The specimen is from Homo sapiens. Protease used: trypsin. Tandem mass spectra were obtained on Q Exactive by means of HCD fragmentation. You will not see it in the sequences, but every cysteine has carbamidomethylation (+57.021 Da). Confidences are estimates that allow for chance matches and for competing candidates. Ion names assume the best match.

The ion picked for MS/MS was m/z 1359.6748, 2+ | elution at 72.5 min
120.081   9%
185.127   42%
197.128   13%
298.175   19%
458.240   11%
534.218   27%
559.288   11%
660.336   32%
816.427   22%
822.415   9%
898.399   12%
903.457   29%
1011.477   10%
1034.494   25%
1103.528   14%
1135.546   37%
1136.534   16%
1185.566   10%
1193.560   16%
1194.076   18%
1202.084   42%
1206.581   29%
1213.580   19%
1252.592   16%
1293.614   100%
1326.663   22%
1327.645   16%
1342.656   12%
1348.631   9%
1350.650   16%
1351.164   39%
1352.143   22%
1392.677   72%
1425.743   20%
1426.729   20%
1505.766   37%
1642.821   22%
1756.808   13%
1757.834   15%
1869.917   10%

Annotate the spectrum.
1293.614 (y_12), 1392.677 (y_13), 1202.084 (y_22^2+), 185.127 (y_1), 1351.164 (prec-NH3^2+), 1135.546 (y_10), 1505.766 (y_14), 660.336 (y_5), 1206.581 (y_11), 903.457 (y_8), 534.218 (internal PTYGD), 1034.494 (y_9), 816.427 (y_7), 1326.663 (b_12), 1642.821 (y_15), 1425.743 (b_13), 298.175 (b_3-H2O), 1213.580 (b_11), 1193.560 (y_22-NH3^2+), 197.128 (b_2-H2O), 458.240 (y_3), 559.288 (y_4)

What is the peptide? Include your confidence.
LTTPTYGDLNHLVSATMSGVTTCLR[+10.0083]
Certainty: 99%

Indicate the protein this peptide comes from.
Tubulin beta-4A chain (TUBB4A, P04350), residues 217 to 241; the same sequence is also encoded elsewhere (other genes: 4).

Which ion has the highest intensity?
Peak at m/z 1293.614, assigned y_12: the last 12 residues (SATMSGVTTCLR), charge 1+.

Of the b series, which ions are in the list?
b11, b12 and b13.

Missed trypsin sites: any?
None.